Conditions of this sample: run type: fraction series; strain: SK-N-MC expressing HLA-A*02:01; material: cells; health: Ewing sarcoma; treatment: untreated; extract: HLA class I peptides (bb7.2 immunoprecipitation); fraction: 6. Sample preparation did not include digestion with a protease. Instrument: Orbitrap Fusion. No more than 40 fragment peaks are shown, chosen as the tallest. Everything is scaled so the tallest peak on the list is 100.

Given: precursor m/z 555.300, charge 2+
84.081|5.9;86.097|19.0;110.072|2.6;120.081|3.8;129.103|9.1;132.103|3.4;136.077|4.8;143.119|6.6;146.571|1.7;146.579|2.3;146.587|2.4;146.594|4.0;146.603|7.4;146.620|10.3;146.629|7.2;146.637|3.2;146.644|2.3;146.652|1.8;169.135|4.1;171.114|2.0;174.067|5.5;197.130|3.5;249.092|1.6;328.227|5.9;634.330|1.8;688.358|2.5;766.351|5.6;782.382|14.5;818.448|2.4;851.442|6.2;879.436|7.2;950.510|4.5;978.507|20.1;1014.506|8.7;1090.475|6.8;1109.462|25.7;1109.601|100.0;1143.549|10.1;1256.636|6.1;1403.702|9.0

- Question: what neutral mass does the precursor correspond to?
  Take the m/z, subtract 1.00728, multiply what remains by 2, and you get 1108.585 Da.

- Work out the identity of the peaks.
  Imm-K-NH3 84.081 | Imm-L/I 86.097 | y1 132.103 | Imm-Y 136.077 | b2 249.092 | y3 328.227 | b6 782.382 | a7 851.442 | b7 879.436 | a8 950.510 | b8 978.507 | prec 1109.601

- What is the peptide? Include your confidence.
  1. TM(+15.99)EKYIPVL, 0.99

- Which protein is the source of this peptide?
  Intraflagellar transport protein 70B (IFT70B, Q8N4P2), residues 419 to 427 (other genes whose proteins hold it: 1).

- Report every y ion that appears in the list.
  y1 and y3.